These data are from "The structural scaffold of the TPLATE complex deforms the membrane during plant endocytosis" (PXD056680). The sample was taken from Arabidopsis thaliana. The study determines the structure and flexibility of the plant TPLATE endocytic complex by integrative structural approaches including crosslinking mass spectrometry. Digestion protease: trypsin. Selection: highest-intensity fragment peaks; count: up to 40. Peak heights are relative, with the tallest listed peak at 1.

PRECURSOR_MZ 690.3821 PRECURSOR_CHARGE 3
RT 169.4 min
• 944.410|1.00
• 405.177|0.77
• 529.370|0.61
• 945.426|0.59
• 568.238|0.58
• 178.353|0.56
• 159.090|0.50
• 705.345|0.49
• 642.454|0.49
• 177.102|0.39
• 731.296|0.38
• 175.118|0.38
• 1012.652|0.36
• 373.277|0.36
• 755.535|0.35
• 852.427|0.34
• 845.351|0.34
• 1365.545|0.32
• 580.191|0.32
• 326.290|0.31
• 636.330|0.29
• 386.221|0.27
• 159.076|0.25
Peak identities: y3 (373.277); y5 (529.370); y6 (642.454); y7 (755.535); y9 (1012.652); b3 (405.177); b4 (568.238); b5 (731.296); b6 (845.351); b7 (944.410); a1 (177.102)
Likeliest peptide: [Carbamidomethyl]-FAEYYNVLEQILGVLIK (leaning)
Observed mass: 2068.124 Da